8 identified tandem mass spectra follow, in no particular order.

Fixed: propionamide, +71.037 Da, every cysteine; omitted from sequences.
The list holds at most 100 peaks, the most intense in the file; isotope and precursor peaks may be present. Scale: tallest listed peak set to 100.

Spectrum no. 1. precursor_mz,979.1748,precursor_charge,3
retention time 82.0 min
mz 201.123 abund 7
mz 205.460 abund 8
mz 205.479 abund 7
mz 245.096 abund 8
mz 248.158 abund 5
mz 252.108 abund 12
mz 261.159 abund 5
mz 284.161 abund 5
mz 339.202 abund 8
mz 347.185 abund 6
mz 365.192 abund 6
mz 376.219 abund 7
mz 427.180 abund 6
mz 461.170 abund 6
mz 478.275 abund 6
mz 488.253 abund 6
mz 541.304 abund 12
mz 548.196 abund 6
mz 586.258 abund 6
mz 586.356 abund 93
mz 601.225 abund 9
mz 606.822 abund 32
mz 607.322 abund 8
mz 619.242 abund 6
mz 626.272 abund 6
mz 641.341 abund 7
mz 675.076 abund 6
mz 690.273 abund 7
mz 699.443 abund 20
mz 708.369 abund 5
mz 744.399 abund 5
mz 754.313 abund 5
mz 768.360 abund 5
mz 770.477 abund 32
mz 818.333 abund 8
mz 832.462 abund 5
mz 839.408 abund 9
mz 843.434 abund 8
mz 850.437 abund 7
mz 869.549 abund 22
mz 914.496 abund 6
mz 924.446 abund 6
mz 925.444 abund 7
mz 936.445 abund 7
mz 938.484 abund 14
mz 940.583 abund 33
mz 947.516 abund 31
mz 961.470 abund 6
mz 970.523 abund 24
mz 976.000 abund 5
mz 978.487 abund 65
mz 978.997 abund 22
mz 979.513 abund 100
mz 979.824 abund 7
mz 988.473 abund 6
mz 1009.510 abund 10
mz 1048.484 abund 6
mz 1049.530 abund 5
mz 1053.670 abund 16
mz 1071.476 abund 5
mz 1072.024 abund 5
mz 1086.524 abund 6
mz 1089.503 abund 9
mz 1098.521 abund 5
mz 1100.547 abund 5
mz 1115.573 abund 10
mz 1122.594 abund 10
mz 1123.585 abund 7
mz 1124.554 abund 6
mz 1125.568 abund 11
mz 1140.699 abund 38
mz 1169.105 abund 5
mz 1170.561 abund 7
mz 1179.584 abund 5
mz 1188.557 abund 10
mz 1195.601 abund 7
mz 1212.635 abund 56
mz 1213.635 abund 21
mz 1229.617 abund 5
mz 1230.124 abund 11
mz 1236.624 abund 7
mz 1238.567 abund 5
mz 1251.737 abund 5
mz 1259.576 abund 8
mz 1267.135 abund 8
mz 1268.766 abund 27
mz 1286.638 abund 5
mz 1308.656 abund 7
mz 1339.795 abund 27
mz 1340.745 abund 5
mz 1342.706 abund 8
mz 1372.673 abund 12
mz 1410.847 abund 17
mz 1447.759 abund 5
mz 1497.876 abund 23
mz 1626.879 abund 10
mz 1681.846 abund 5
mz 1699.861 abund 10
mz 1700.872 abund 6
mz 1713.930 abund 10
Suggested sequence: HNLITEMVALNPDFKPPADYKPPATR
Probability correct: 0.99
Matched intensity: 26%
Annotated peaks: b2 = 252.108, b3-H2O = 347.185, b3 = 365.192, b4 = 478.275, y5 = 541.304, y11 2+ = 606.822, y11 2+ 13C = 607.322, b6 = 708.369, y13 2+ = 744.399, y7 = 832.462, b7 = 839.408, y15 2+ = 850.437, b8 = 938.484, b9 = 1009.510, y10 = 1115.573, b10 = 1122.594, b20-NH3 2+ = 1125.568, y21-NH3 2+ = 1170.561, y11-NH3 = 1195.601, y11 = 1212.635, y11 13C = 1213.635, y22 2+ = 1229.617, y22 2+ 13C = 1230.124, b11 = 1236.624, b23-NH3 2+ = 1286.638, y12 = 1340.745, y24 2+ = 1342.706, b25-NH3 2+ = 1372.673, y15-H2O = 1681.846, y15 = 1699.861, y15 13C = 1700.872

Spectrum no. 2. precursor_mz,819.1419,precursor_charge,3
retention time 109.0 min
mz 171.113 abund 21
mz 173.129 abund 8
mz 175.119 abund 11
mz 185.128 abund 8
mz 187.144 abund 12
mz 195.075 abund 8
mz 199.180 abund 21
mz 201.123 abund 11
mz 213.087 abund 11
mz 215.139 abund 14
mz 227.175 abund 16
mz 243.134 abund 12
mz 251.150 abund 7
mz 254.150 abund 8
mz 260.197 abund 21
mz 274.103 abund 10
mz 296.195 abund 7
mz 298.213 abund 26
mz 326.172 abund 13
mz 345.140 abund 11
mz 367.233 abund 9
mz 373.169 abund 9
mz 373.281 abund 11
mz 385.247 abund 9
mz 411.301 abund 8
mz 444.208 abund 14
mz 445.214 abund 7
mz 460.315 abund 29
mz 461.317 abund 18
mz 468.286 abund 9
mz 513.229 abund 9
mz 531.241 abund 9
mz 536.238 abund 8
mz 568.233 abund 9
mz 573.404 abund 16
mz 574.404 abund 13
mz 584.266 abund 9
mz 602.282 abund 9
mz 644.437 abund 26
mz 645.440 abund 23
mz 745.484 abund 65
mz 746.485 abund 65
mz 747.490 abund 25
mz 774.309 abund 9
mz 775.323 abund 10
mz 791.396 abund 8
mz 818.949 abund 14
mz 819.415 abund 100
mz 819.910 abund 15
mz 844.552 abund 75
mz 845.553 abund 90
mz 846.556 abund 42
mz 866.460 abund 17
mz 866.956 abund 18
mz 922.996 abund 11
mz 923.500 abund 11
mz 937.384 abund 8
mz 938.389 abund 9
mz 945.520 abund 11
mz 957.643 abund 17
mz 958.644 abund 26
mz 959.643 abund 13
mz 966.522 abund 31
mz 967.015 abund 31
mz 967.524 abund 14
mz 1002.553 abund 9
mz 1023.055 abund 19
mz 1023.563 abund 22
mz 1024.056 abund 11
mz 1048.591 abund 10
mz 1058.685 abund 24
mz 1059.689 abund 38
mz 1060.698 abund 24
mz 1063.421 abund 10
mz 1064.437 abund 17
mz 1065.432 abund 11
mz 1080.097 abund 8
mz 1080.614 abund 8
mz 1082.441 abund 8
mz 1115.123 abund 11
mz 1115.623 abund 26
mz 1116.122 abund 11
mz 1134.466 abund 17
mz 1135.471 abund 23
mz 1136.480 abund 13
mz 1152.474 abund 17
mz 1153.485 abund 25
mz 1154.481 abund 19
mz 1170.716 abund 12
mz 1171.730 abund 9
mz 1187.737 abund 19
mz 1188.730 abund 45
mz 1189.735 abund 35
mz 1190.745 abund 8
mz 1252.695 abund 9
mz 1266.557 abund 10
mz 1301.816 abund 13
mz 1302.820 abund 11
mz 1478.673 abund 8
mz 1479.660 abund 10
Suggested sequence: LLALLSLGEVGHHIDLSGQLELK
Probability correct: 0.98
Matched intensity: 16%
Annotated peaks: a2 = 199.180, b2 = 227.175, y2 = 260.197, b3 = 298.213, b4 = 411.301, y16 2+ = 866.460, y16 2+ 13C = 866.956, y17 2+ = 922.996, y17 2+ 13C = 923.500, y18 2+ = 966.522, y9 = 1002.553, y19 2+ = 1023.055, y19 2+ 13C = 1023.563, y19 2+ 13C2 = 1024.056, y21 2+ = 1115.123, y10 = 1115.623, y11 = 1252.695

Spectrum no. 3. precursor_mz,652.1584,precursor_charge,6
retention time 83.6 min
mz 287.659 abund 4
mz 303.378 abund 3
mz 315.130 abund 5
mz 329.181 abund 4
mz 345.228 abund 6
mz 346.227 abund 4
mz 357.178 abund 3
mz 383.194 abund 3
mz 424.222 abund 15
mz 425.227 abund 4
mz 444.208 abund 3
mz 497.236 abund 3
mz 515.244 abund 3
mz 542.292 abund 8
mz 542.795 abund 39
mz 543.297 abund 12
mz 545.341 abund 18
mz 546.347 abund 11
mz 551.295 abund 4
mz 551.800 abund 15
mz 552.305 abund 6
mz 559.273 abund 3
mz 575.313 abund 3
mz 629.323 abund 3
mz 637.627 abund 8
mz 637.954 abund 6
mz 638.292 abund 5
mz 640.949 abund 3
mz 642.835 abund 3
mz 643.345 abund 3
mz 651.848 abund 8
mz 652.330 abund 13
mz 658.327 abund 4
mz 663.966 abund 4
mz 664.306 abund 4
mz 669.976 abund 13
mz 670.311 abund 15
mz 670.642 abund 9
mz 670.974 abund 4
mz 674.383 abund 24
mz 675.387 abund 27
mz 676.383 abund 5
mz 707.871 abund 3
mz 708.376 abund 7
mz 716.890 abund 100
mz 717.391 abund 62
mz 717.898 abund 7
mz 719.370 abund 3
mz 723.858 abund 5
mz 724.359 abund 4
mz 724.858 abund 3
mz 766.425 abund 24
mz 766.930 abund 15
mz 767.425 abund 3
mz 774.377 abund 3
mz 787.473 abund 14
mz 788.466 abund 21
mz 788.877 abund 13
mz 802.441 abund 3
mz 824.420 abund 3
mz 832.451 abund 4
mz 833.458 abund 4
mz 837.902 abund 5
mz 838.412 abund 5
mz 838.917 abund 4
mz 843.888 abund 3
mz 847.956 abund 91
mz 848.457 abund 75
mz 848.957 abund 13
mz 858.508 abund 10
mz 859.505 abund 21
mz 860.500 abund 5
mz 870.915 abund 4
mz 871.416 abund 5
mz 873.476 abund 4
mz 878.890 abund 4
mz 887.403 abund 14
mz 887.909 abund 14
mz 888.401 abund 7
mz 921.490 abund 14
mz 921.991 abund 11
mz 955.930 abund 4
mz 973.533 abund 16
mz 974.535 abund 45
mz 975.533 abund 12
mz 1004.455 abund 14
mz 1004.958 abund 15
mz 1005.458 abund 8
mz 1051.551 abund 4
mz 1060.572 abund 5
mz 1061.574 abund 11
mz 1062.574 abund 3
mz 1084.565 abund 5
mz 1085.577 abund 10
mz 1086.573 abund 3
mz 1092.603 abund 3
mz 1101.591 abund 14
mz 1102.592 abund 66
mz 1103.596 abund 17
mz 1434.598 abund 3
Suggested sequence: MEIVDHALHALTDEVIIPHSGWEREPNEDCKPR
Probability correct: 0.90
Matched intensity: 13%
Annotated peaks: y4 2+ = 287.659, y8 2+ = 515.244, b10 2+ = 559.273, y15 3+ = 637.627, y16 3+ = 669.976, y16 3+ 13C = 670.311, y16 3+ 13C2 = 670.642, y16 3+ 13C3 = 670.974, b13 2+ = 723.858, b13 2+ 13C = 724.359, b13 2+ 13C2 = 724.858, b15 2+ = 837.902, y13 2+ = 843.888, y14-NH3 2+ = 878.890, y14 2+ = 887.403, y14 2+ 13C = 887.909, y15 2+ = 955.930, y16 2+ = 1004.455, y16 2+ 13C = 1004.958, y16 2+ 13C2 = 1005.458

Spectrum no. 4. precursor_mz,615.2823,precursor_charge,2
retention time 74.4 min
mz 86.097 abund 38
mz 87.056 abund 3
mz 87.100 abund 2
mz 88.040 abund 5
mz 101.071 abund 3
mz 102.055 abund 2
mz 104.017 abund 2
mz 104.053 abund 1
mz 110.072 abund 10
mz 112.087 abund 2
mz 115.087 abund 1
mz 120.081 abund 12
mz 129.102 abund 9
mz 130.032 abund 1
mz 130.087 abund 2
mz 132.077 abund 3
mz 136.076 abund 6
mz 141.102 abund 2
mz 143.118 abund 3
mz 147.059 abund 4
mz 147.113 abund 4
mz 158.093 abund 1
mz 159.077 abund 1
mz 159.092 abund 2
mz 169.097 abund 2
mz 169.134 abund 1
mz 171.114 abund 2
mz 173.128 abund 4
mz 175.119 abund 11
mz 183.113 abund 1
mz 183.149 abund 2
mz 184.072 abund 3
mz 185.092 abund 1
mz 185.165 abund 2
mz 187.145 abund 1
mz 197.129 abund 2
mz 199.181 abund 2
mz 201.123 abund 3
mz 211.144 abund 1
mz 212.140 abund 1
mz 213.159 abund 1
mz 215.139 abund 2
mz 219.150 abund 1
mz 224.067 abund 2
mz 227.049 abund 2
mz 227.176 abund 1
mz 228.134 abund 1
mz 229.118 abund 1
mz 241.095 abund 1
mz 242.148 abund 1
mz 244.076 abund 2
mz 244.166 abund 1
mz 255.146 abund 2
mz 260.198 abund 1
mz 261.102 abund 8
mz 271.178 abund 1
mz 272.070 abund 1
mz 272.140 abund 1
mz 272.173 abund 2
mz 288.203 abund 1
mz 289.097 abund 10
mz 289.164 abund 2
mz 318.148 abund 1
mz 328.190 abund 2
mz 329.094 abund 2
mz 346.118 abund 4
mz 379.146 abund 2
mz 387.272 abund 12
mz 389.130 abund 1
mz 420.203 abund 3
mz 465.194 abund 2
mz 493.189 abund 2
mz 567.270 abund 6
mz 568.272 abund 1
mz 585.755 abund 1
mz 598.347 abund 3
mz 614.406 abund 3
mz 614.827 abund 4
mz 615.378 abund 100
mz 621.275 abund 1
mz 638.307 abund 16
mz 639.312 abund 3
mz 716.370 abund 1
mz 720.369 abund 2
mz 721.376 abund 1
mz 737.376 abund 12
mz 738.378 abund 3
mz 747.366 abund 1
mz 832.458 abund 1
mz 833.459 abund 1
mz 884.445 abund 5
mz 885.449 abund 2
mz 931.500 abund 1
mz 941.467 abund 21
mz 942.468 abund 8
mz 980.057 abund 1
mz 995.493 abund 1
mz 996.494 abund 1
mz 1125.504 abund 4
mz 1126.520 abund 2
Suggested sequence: NCGFVAFMNR
Probability correct: 0.99
Matched intensity: 32%
Annotated peaks: a1 = 87.056, imm M = 104.053, imm R-NH3 = 112.087, imm F = 120.081, y1-NH3 = 158.093, y1 = 175.119, a2 = 261.102, b2-NH3 = 272.070, b2 = 289.097, y2 = 289.164, b3-NH3 = 329.094, b3 = 346.118, internal CGF = 379.146, y3 = 420.203, a4 = 465.194, b4 = 493.189, y4 = 567.270, y4 13C = 568.272, y5-NH3 = 621.275, y5 = 638.307, y5 13C = 639.312, y6 = 737.376, y6 13C = 738.378, y7 = 884.445, y7 13C = 885.449, y8 = 941.467, y8 13C = 942.468

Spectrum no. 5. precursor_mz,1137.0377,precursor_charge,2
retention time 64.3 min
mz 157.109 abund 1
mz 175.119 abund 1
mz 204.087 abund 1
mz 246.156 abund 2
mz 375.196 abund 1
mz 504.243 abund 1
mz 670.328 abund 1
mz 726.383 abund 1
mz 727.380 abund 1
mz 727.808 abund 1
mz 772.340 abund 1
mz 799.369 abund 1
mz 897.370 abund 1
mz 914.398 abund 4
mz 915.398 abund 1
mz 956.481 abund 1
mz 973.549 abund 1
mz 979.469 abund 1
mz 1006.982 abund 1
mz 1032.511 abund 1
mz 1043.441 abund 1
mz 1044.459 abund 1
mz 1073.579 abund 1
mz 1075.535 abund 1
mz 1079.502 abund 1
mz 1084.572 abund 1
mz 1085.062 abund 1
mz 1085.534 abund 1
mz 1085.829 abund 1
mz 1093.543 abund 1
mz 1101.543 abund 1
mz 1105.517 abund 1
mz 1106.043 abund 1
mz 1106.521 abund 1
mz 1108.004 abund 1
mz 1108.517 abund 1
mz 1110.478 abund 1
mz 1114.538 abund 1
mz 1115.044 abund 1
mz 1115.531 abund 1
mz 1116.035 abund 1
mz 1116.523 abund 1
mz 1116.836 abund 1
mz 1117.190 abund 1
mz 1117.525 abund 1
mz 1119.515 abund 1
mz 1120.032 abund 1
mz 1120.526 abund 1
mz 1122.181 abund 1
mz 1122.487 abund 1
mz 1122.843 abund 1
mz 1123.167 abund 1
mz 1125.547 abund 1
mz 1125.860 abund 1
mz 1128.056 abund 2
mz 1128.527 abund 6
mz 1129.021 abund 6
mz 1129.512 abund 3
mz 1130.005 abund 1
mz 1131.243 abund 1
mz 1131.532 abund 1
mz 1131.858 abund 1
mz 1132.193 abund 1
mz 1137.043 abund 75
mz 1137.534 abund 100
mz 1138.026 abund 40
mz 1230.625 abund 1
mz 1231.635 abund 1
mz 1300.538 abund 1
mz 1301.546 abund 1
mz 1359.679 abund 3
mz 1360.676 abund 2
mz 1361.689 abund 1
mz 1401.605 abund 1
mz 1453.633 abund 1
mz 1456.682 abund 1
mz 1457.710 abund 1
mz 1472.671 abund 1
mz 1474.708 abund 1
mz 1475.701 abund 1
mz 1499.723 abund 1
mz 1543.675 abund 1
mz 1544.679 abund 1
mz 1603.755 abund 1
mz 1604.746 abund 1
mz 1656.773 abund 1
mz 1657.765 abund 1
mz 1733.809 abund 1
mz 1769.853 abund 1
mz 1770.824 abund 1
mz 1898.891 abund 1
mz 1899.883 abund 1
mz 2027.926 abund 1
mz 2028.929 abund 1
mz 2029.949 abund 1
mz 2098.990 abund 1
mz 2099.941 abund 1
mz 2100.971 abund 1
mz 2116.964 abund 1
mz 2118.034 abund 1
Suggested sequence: RQQQEEDEQETAALLEEAR
Probability correct: 0.99
Matched intensity: 42%
Annotated peaks: y1-H2O = 157.109, y1 = 175.119, y2 = 246.156, y3 = 375.196, y4 = 504.243, b5 = 670.328, b12-H2O 2+ = 727.808, b13 2+ = 772.340, b6 = 799.369, b7-NH3 = 897.370, b7 = 914.398, b7 13C = 915.398, y9 = 973.549, b8 = 1043.441, y10-H2O = 1084.572, y10-NH3 = 1085.534, precursor-NH3 2+ = 1128.527, precursor-NH3 2+ 13C = 1129.021, precursor 2+ = 1137.043, y11 = 1230.625, y11 13C = 1231.635, b10 = 1300.538, b10 13C = 1301.546, y12 = 1359.679, y12 13C = 1360.676, y12 13C2 = 1361.689, b11 = 1401.605, y13-H2O = 1456.682, y13 = 1474.708, y13 13C = 1475.701, b13 = 1543.675, b13 13C = 1544.679, y14 = 1603.755, y14 13C = 1604.746, b14 = 1656.773, b14 13C = 1657.765, b15 = 1769.853, b16 = 1898.891, b16 13C = 1899.883, b17 = 2027.926, b17 13C = 2028.929, b17 13C2 = 2029.949, b18 = 2098.990, y18-NH3 = 2099.941, y18 = 2116.964

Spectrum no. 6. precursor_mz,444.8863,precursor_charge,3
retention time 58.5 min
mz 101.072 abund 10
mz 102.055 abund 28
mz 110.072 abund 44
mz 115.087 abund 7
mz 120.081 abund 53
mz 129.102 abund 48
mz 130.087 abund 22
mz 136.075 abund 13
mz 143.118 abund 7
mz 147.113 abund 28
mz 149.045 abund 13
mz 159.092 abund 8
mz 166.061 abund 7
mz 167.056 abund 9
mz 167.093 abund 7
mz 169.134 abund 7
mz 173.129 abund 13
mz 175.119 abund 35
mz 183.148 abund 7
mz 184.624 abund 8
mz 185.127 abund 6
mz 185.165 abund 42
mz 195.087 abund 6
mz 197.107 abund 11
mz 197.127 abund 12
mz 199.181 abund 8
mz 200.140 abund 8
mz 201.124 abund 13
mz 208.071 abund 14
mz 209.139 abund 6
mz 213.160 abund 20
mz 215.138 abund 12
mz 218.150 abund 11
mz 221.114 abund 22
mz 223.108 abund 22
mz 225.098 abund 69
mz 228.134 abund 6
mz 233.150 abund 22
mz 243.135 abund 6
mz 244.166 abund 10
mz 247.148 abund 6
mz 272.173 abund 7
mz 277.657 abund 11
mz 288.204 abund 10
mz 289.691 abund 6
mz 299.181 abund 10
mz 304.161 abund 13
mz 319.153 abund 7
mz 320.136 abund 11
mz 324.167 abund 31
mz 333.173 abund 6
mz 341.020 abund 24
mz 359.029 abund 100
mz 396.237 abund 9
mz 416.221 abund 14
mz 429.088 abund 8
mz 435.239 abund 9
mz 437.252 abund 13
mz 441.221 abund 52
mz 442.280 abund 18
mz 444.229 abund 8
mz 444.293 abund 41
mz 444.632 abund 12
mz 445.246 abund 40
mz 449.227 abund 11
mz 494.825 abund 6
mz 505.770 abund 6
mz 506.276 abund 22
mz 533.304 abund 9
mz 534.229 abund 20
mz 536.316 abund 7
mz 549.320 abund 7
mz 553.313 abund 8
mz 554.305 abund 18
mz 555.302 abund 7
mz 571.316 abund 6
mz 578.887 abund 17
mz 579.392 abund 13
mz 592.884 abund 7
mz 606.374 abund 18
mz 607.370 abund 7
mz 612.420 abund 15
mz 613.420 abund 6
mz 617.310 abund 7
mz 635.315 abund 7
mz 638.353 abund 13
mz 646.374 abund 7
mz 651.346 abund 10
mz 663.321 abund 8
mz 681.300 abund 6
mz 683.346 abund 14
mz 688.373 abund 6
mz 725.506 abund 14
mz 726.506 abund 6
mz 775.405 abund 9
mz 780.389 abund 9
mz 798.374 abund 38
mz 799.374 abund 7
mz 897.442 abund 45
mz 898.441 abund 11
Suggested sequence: QAHVDFEAM[Oxidation]LR
Probability correct: 0.99
Matched intensity: 18%
Annotated peaks: a1 = 101.072, imm E = 102.055, imm H = 110.072, imm F = 120.081, y1 = 175.119, y2 = 288.204, b3-H2O = 319.153, b3-NH3 = 320.136, y3 = 435.239, y4-CH4SO = 442.280, y4 = 506.276, b5-NH3 = 534.229, y5-CH4SO = 571.316, y5-H2O = 617.310, y5 = 635.315, b6-NH3 = 681.300

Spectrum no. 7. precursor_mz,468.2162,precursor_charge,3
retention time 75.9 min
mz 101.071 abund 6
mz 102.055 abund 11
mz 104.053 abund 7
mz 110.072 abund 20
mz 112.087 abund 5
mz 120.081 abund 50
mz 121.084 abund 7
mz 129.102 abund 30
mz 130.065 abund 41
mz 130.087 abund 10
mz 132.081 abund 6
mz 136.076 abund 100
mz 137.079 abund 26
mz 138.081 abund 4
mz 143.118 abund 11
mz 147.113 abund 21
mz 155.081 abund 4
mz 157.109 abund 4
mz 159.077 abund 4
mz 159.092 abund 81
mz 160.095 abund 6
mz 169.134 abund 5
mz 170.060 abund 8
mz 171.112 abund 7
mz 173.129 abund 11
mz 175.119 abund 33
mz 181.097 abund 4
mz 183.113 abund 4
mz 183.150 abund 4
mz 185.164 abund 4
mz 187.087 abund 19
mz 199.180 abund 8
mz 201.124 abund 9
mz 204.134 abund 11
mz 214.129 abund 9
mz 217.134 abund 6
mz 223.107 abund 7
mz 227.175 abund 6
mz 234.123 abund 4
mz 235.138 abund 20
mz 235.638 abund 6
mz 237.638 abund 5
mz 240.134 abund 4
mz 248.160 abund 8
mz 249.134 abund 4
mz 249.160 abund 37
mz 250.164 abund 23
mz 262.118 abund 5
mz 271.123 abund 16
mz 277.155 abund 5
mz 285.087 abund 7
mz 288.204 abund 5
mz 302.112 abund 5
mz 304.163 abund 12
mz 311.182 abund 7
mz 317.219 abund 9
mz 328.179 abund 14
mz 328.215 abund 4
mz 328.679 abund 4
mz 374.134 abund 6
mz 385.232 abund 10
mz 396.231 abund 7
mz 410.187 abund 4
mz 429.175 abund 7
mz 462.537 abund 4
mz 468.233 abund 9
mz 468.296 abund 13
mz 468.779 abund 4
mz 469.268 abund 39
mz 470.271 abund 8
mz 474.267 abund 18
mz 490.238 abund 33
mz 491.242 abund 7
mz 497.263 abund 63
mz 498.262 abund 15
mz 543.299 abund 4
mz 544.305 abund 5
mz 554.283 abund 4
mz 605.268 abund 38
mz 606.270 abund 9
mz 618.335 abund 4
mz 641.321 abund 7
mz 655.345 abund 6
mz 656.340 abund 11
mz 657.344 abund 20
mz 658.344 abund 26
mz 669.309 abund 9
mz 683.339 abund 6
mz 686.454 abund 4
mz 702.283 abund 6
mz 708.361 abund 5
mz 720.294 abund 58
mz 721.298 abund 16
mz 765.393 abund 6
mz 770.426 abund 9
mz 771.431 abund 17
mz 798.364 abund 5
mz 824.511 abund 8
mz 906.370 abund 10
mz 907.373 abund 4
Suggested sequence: RGPWWDDWER
Probability correct: 0.99
Matched intensity: 37%
Annotated peaks: imm E = 102.055, imm R-NH3 = 112.087, y1-H2O = 157.109, imm W = 159.092, imm W 13C = 160.095, y1 = 175.119, b2 = 214.129, b4 2+ = 249.134, y2 = 304.163, b3 = 311.182, precursor-NH3 3+ = 462.537, a4 = 469.268, a4 13C = 470.271, y3 = 490.238, y3 13C = 491.242, b4 = 497.263, b4 13C = 498.262, y4 = 605.268, y4 13C = 606.270, a5 = 655.345, b5 = 683.339, y5-H2O = 702.283, y5 = 720.294, y5 13C = 721.298, b6 = 798.364, y6 = 906.370, y6 13C = 907.373

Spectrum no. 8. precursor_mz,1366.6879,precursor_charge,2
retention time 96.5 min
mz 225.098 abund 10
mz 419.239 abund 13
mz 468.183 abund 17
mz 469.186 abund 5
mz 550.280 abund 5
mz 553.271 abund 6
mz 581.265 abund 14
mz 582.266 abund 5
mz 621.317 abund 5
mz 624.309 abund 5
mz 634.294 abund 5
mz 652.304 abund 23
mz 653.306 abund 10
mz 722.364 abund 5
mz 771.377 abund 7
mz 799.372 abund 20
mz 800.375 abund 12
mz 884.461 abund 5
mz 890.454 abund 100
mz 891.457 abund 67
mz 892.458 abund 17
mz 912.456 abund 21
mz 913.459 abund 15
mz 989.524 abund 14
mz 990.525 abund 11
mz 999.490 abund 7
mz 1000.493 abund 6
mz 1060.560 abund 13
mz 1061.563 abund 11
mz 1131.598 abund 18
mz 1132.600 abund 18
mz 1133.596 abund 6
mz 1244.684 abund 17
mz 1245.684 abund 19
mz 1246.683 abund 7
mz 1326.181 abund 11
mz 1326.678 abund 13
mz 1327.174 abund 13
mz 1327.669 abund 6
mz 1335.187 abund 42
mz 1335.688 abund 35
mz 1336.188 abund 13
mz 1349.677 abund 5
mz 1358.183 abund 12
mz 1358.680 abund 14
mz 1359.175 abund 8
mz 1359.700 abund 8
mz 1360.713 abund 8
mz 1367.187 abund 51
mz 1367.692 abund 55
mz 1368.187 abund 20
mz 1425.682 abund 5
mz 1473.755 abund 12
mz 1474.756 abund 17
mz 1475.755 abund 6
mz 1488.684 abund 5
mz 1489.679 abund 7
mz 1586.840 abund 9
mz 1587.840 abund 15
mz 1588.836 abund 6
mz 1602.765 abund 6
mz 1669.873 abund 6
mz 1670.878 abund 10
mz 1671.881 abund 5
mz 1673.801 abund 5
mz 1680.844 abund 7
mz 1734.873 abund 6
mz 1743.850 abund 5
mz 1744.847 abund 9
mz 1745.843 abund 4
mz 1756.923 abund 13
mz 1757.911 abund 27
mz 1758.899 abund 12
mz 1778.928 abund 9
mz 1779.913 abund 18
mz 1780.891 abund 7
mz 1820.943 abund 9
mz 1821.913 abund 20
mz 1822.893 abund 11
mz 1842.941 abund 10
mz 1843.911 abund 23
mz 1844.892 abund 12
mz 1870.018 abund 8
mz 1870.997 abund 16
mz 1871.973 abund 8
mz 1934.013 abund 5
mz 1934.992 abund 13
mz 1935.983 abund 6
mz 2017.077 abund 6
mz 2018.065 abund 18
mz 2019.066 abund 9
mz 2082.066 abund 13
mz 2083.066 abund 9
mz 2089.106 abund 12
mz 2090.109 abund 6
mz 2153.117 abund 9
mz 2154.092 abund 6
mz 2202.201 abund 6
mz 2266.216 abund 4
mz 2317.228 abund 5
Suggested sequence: HSQDLAFLSM[Oxidation]LNDIAAVPATAMPFR
Probability correct: 0.99
Matched intensity: 53%
Annotated peaks: b2 = 225.098, y3 = 419.239, b4 = 468.183, b4 13C = 469.186, y4 = 550.280, a5 = 553.271, b5 = 581.265, b5 13C = 582.266, y5 = 621.317, a6 = 624.309, b6-H2O = 634.294, b6 = 652.304, b6 13C = 653.306, y6 = 722.364, a7 = 771.377, b7 = 799.372, b7 13C = 800.375, a8 = 884.461, y8 = 890.454, y8 13C = 891.457, y8 13C2 = 892.458, b8 = 912.456, b8 13C = 913.459, y9 = 989.524, y9 13C = 990.525, b9 = 999.490, b9 13C = 1000.493, y10 = 1060.560, y10 13C = 1061.563, y11 = 1131.598, y11 13C = 1132.600, y11 13C2 = 1133.596, y12 = 1244.684, y12 13C = 1245.684, y12 13C2 = 1246.683, precursor-NH3 2+ = 1358.183, precursor-NH3 2+ 13C = 1358.680, precursor-NH3 2+ 13C2 = 1359.175, y13 = 1359.700, y13 13C = 1360.713, y14 = 1473.755, y14 13C = 1474.756, y14 13C2 = 1475.755, b13 = 1488.684, b13 13C = 1489.679, y15 = 1586.840, y15 13C = 1587.840, y15 13C2 = 1588.836, y16-CH4SO = 1669.873, y16-CH4SO 13C = 1670.878, y16-CH4SO 13C2 = 1671.881, b16 = 1743.850, b16 13C = 1744.847, b16 13C2 = 1745.843

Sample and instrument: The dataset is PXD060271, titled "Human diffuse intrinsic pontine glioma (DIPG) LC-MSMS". The sample was prepared from Homo sapiens. The study examines how H3.3K27M oncohistones drive CREB5/ID1 expression to sustain stem-like states in diffuse intrinsic pontine glioma (DIPG) cells, and how CREB5 works with the chromatin remodeler BRG1. This dataset is an anti-Flag immunoprecipitation mass spectrometry experiment in DIPG cells, comparing a Flag-tagged bait with an empty vector control. The enzyme used for digestion was trypsin. Peptides were fragmented with HCD and the spectra were recorded on Q Exactive HF.